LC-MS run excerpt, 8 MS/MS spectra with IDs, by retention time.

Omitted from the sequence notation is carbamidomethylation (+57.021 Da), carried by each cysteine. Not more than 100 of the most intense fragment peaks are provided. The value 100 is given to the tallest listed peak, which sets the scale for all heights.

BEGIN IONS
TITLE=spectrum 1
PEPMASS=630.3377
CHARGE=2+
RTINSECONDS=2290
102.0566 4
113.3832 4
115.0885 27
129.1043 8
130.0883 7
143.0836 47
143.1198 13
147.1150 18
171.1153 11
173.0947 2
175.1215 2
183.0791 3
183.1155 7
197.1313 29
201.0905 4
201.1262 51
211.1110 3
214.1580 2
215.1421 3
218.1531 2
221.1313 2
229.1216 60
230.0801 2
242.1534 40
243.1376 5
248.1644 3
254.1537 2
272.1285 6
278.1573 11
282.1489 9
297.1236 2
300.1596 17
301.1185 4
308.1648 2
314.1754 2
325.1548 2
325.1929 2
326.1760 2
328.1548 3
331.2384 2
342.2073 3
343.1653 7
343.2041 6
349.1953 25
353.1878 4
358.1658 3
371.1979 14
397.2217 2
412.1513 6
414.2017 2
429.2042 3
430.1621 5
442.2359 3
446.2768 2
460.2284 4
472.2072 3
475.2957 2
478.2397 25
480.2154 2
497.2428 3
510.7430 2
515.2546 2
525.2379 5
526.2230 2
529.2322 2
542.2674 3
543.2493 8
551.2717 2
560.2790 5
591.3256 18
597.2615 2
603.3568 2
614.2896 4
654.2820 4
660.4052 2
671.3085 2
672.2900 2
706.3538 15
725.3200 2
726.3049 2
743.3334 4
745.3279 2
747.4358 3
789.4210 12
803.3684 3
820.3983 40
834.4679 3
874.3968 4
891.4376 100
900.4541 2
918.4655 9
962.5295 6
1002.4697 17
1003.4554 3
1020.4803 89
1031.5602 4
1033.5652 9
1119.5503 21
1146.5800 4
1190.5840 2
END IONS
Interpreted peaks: {"102.0566": "E immonium", "129.1043": "y1-H2O", "130.0883": "y1-NH3", "147.1150": "y1", "201.1262": "a2", "211.1110": "b2-H2O", "229.1216": "b2", "248.1644": "y2", "342.2073": "b3", "475.2957": "y4", "603.3568": "y5", "789.4210": "y7", "900.4541": "y8-H2O", "918.4655": "y8", "1031.5602": "y9", "1146.5800": "y10"}
Proposed peptide: IDIEGEQNITK, 99%
PTMs: none
Precursor error: +16.1 ppm
Protein: DNA-binding response regulator (CKN69_12555, A0A2R8A261)
Protein positions: 119-129
Organism: Carnobacterium divergens
Another precursor seems to contribute: AAVEANDIEAMK, charge 2, m/z 631.32; its peaks: b2 143.0836, b3 242.1534, y2 278.1573, y3 349.1953, b4 371.1979, b5 442.2359, y4 478.2397, y5 591.3256, b7 671.3085, y6 706.3538, y7 820.3983, y8 891.4376, y9 1020.4803, y10 1119.5503, y11 1190.5840

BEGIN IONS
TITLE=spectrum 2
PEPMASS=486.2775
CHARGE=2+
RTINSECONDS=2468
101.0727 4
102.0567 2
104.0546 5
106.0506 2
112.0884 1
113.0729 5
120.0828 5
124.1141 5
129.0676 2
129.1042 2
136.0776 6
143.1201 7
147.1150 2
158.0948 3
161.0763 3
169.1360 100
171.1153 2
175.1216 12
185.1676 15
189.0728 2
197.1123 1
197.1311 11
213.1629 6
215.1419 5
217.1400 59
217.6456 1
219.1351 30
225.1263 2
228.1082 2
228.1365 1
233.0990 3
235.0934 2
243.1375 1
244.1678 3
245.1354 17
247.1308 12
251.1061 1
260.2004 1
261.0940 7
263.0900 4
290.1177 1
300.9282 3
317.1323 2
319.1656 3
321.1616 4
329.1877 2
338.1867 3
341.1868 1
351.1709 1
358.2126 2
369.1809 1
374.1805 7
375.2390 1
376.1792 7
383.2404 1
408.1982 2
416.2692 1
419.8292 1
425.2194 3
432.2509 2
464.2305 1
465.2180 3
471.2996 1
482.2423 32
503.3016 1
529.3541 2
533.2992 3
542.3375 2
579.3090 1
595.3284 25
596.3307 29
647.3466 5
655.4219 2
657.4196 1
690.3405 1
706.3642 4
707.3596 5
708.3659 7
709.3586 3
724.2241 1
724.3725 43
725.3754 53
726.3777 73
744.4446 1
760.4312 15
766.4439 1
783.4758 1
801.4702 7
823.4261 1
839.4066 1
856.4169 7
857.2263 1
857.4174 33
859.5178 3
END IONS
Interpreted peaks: {"101.0727": "Q immonium", "104.0546": "M immonium", "129.1042": "y1-H2O", "147.1150": "y1", "161.0763": "a2", "189.0728": "b2", "244.1678": "y2", "317.1323": "b3", "341.1868": "y3-NH3", "358.2126": "y3", "471.2996": "y4", "542.3375": "y5", "596.3307": "b6-H2O", "655.4219": "y6", "783.4758": "y7"}
Proposed peptide: GMQLALNPK, 90%
PTMs: none
Precursor error: +13.8 ppm
Protein: Cys-tRNA(Pro)/Cys-tRNA(Cys) deacylase (CKN69_12885, A0A2R8A1S7)
Protein positions: 138-146
Organism: Carnobacterium divergens
Another precursor seems to contribute: LMEIGSYR, charge 2, m/z 484.75; its peaks: y1 175.1216, b2 245.1354, y2 338.1867, b3 374.1805, y3 425.2194, y4 482.2423, y5 595.3284, y6 724.3725

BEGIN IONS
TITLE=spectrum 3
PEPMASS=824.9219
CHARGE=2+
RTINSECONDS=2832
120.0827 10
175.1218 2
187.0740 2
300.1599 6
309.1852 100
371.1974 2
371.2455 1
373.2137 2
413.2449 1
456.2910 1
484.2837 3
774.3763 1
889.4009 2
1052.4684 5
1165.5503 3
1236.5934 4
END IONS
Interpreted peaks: {"187.0740": "b2", "300.1599": "b3", "373.2137": "y3", "413.2449": "b4", "456.2910": "a5", "484.2837": "b5", "774.3763": "y7", "889.4009": "y8", "1052.4684": "y9", "1165.5503": "y10", "1236.5934": "y11"}
Proposed peptide: GEIIAIYDADNTPEK, 99%
PTMs: none
Precursor error: +18.2 ppm
Protein: Glycosyl transferase family 2 (CKN69_04580, A0A7Z8CZJ1)
Protein positions: 137-151
Organism: Carnobacterium divergens

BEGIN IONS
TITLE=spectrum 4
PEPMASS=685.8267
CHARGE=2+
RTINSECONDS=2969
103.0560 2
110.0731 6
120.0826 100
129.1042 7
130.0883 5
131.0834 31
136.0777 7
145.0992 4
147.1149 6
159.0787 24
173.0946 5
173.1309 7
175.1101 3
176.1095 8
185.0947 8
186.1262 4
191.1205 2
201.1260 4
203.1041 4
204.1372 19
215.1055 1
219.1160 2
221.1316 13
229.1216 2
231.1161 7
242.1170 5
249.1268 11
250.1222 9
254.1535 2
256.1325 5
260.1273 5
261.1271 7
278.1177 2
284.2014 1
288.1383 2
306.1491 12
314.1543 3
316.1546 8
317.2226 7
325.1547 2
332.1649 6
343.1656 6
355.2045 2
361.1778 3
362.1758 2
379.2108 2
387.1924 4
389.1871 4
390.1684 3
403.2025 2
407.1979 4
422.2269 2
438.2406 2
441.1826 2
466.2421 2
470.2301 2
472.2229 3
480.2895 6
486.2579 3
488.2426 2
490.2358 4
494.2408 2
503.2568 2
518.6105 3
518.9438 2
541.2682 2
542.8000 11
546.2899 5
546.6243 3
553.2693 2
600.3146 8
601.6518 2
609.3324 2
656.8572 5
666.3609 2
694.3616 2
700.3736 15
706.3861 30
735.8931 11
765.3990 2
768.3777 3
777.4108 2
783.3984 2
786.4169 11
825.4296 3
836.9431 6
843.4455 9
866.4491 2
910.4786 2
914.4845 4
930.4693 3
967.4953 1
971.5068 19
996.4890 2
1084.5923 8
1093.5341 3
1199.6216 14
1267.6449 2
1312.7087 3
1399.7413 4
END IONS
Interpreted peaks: {"120.0826": "F immonium", "129.1042": "y1-H2O", "130.0883": "y1-NH3", "136.0777": "Y immonium", "147.1149": "y1", "250.1222": "a2", "278.1177": "b2", "361.1778": "y4-NH3", "441.1826": "b3", "541.2682": "y5", "553.2693": "internal YFLE", "783.3984": "y7", "930.4693": "y8", "1093.5341": "y9"}
Proposed peptide: NYYFLEYGSSK, 99%
PTMs: none
Precursor error: +14.4 ppm

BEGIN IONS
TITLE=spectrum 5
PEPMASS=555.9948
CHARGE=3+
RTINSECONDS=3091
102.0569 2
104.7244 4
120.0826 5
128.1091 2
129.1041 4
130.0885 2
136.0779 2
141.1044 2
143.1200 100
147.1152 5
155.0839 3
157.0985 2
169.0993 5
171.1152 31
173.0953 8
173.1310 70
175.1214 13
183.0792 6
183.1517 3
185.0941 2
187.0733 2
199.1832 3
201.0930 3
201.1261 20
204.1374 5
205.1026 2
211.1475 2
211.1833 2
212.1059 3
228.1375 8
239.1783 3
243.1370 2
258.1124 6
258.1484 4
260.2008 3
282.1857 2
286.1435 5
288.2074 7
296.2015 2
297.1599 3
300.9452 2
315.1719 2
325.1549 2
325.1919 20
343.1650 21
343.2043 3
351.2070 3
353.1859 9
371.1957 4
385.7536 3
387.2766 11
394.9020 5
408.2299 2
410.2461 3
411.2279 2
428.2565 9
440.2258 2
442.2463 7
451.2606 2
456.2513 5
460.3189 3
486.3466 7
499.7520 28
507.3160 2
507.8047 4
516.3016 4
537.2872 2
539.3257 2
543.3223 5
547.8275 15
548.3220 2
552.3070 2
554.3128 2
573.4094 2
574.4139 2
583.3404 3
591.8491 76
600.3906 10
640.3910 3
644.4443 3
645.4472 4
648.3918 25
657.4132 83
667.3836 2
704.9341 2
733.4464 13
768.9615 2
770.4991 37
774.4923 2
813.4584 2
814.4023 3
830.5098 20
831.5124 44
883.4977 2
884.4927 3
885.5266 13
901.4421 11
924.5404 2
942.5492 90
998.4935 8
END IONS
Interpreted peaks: {"102.0569": "a1", "120.0826": "F immonium", "173.0953": "a2", "175.1214": "y1", "183.0792": "b2-H2O", "201.0930": "b2", "258.1124": "b3", "343.2043": "a4", "353.1859": "b4-H2O", "371.1957": "b4", "451.2606": "y8++", "507.8047": "y9++", "516.3016": "y4", "543.3223": "y10++", "583.3404": "y11-NH3++", "591.8491": "y11++", "648.3918": "y12++", "704.9341": "y13++", "733.4464": "y14++", "768.9615": "y15++", "883.4977": "y8-H2O", "884.4927": "y8-NH3"}
Proposed peptide: EAGIIPAIATGRPPFR, 99%
PTMs: none
Precursor error: +15.8 ppm

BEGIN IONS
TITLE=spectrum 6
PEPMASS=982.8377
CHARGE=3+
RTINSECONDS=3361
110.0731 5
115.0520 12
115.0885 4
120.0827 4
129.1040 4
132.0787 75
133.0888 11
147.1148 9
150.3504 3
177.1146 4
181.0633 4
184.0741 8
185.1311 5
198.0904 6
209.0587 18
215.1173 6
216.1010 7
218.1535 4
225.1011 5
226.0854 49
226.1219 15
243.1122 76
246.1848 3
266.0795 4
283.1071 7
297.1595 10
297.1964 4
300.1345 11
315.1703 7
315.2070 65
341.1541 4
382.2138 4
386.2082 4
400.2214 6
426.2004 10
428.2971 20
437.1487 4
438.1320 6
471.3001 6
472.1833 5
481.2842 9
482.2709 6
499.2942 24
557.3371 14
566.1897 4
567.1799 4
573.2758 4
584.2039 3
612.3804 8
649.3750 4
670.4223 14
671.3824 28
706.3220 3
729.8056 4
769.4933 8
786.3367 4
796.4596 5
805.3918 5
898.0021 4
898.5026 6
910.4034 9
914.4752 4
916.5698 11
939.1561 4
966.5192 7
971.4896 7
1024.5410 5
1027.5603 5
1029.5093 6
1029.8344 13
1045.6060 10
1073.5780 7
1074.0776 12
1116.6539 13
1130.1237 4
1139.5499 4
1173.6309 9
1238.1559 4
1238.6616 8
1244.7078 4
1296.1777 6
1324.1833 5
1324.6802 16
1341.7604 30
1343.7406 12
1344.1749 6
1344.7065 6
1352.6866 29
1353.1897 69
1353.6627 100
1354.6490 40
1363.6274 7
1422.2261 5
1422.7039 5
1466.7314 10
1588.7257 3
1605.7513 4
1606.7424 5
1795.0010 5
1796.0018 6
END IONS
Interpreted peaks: {"110.0731": "H immonium", "120.0827": "F immonium", "129.1040": "y1-H2O", "147.1148": "y1", "215.1173": "a2", "218.1535": "y2", "225.1011": "b2-H2O", "226.0854": "b2-NH3", "243.1122": "b2", "283.1071": "b3-NH3", "297.1595": "internal PQA", "297.1964": "y3-H2O", "300.1345": "b3", "315.2070": "y3", "428.2971": "y4", "472.1833": "b5", "557.3371": "y5", "573.2758": "internal PQAEF", "584.2039": "b6-NH3", "670.4223": "y6", "671.3824": "y12++", "769.4933": "y7", "898.0021": "y16++", "898.5026": "y16++ 13C", "916.5698": "y8", "966.5192": "y17++", "1045.6060": "y9", "1073.5780": "y19++", "1074.0776": "y19++ 13C", "1116.6539": "y10", "1130.1237": "y20++", "1173.6309": "y21++", "1238.1559": "y22++", "1238.6616": "y22++ 13C", "1244.7078": "y11", "1324.1833": "y24++", "1324.6802": "y24++ 13C", "1341.7604": "y12", "1344.1749": "y25-NH3++", "1352.6866": "y25++", "1353.1897": "y25++ 13C", "1795.0010": "y16", "1796.0018": "y16 13C"}
Proposed peptide: NQGGDESIVDHPENLPQAEFVIELPAK, 99%
PTMs: none
Precursor error: +17.2 ppm
Protein: Pyrimidine-nucleoside phosphorylase (deoA, A0A7Z8D0T5)
Protein positions: 315-341
Organism: Carnobacterium divergens
Another precursor seems to contribute: ALSQVIPSEEDFPYTIR, charge 2, m/z 983.02; its peaks: b2 185.1311, b4 400.2214, b5 499.2942, b6 612.3804, y5 649.3750, y12 1466.7314

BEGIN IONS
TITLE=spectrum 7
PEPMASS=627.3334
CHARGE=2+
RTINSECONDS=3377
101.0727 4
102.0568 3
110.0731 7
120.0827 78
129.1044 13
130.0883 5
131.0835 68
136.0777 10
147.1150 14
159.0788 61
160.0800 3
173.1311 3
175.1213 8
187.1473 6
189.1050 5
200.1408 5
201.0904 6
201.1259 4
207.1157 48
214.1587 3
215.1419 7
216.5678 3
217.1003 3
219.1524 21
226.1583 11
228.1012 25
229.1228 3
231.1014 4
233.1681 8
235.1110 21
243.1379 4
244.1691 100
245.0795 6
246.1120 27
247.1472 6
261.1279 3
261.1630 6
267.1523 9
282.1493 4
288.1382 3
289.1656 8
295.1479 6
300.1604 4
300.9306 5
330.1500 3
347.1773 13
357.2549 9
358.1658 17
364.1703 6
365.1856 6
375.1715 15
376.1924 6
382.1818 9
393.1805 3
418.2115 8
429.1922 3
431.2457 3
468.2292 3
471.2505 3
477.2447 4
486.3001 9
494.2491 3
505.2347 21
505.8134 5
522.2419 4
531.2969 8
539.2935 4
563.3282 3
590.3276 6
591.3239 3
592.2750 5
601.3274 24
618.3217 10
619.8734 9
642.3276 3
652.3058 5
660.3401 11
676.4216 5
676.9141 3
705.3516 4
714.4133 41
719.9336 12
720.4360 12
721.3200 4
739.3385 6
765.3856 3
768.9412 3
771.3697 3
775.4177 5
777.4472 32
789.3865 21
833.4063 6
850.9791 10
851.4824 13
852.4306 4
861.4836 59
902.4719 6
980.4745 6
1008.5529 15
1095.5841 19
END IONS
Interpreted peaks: {"102.0568": "E immonium", "120.0827": "F immonium", "129.1044": "y1-H2O", "130.0883": "y1-NH3", "131.0835": "a2", "147.1150": "y1", "159.0788": "b2", "160.0800": "b2 13C", "201.1259": "internal LD-CO", "207.1157": "internal SF-CO", "215.1419": "internal EI-CO", "217.1003": "internal SF-H2O", "226.1583": "y2-H2O", "228.1012": "b3-H2O", "229.1228": "internal LD", "233.1681": "internal FL-CO", "235.1110": "internal SF", "243.1379": "internal EI", "244.1691": "y2", "245.0795": "internal DE", "246.1120": "b3", "261.1630": "internal FL", "267.1523": "internal FF-CO", "295.1479": "internal FF", "357.2549": "y3", "358.1658": "internal LDE", "364.1703": "internal SFF-H2O", "365.1856": "a4", "375.1715": "b4-H2O", "376.1924": "internal FLD", "382.1818": "internal SFF", "393.1805": "b4", "431.2457": "y7++", "471.2505": "internal LDEI", "486.3001": "y4", "505.2347": "internal FLDE", "522.2419": "b5-H2O", "539.2935": "y9-H2O++", "601.3274": "y5", "618.3217": "prec-H2O++", "714.4133": "y6", "861.4836": "y7", "1008.5529": "y8", "1095.5841": "y9"}
Proposed peptide: SASFFLDEIPK, 99%
PTMs: none
Precursor error: +14.6 ppm
Another precursor seems to contribute: YQHYLQFLEEIENR, charge 3, m/z 627.99; its peaks: y1 175.1213, y2 289.1656, y3 418.2115, b3 429.1922, y4 531.2969, y5 660.3401, y6 789.3865, b6 833.4063, y7 902.4719, b7 980.4745

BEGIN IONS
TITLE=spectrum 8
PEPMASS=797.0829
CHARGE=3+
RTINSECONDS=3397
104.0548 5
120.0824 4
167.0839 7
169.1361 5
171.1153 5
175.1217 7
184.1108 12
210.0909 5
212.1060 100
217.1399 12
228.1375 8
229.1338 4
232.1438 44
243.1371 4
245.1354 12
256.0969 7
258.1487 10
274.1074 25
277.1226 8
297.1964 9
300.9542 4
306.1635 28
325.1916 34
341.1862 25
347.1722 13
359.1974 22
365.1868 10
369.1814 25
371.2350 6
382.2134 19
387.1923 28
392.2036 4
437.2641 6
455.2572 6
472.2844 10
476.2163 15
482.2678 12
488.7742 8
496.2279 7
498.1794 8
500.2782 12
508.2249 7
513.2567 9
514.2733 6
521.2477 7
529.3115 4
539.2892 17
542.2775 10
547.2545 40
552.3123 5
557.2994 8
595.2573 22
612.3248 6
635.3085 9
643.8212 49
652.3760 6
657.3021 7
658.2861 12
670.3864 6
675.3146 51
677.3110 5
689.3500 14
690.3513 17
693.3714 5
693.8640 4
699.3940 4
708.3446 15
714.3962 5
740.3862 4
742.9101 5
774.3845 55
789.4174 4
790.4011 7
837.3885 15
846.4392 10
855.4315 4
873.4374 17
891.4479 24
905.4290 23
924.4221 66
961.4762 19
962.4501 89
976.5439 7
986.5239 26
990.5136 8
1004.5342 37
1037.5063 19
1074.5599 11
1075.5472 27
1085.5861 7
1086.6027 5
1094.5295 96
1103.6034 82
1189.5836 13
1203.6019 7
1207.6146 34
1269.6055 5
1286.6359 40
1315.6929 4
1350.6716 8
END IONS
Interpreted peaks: {"104.0548": "M immonium", "120.0824": "F immonium", "171.1153": "b2", "175.1217": "y1", "184.1108": "internal PN-CO", "212.1060": "internal PN", "228.1375": "internal NL", "232.1438": "y2", "325.1916": "internal PNL", "347.1722": "y3", "382.2134": "internal PNLG", "476.2163": "y4", "513.2567": "internal PNLGM", "542.2775": "b5", "547.2545": "y5", "612.3248": "internal PNLGMV", "635.3085": "y12-NH3++", "643.8212": "y12++", "657.3021": "y6-H2O", "658.2861": "y6-NH3", "675.3146": "y6", "689.3500": "b6", "714.3962": "b13++", "742.9101": "b14++", "774.3845": "y7", "790.4011": "b7", "873.4374": "b8-H2O", "891.4479": "b8", "905.4290": "y8", "962.4501": "y9", "976.5439": "a9", "986.5239": "b9-H2O", "1004.5342": "b9", "1085.5861": "b10-H2O", "1103.6034": "b10", "1189.5836": "y11", "1269.6055": "y12-NH3", "1286.6359": "y12"}
Proposed peptide: IGAYHFTTLVPNLGMVQAEDGR, 99%
PTMs: none
Precursor error: +15.6 ppm
Another precursor seems to contribute: IMFEIDGVSEEVAR, charge 2, m/z 797.90; its peaks: b2 245.1354, b3 392.2036, b4 521.2477, y6 690.3513, y7 789.4174, y8 846.4392, y9 961.4762, y10 1074.5599, y11 1203.6019, y12 1350.6716

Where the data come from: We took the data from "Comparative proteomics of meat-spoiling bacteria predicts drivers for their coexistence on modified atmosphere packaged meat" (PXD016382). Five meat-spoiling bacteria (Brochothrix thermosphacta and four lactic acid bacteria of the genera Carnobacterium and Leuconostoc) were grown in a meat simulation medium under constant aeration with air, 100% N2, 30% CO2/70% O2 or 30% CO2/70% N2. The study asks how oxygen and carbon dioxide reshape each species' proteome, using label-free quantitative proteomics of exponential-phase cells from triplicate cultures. Conditions of this sample: material: bacterial cells; medium: meat simulation medium; time: exponential growth phase. Enzyme: trypsin. Instrument: Q Exactive HF-X; fragmentation: HCD.